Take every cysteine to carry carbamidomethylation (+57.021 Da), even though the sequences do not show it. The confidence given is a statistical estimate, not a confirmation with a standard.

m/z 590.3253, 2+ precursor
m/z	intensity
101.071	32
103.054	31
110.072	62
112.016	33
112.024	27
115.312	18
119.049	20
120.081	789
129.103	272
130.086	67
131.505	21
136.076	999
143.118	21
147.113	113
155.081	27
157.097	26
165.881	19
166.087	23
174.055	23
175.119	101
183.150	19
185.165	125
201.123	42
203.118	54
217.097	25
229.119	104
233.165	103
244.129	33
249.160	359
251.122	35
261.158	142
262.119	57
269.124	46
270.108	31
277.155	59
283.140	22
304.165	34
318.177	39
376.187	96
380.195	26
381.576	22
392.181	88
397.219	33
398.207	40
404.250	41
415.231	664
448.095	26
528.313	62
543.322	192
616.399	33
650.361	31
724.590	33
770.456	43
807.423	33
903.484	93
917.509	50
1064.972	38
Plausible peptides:
* YLDLFLPGNK (confidence 99%)
Modifications: none
Calculated mass: 1178.6336 Da
Precursor error: +2.1 ppm
Cleavages seen: 7 of 9
Labelled peaks: 120.081 -> imm. F | 129.103 -> y1-H2O+ | 130.086 -> y1-NH3+ | 136.076 -> imm. Y | 147.113 -> y1+ | 155.081 -> PG internal | 201.123 -> LD-CO internal | 229.119 -> LD internal | 244.129 -> y2-NH3+ | 249.160 -> a2+ | 261.158 -> y2+ | 269.124 -> PGN internal | 277.155 -> b2+ | 318.177 -> y3+ | 376.187 -> DLF internal | 392.181 -> b3+ | 397.219 -> y4-H2O+ | 398.207 -> y4-NH3+ | 415.231 -> y4+ | 528.313 -> y5+ | 903.484 -> y8+

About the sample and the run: Experimental condition: organism: Treponema pedis; material: cell pellet. Protease: trypsin. MS/MS acquired on Q Exactive.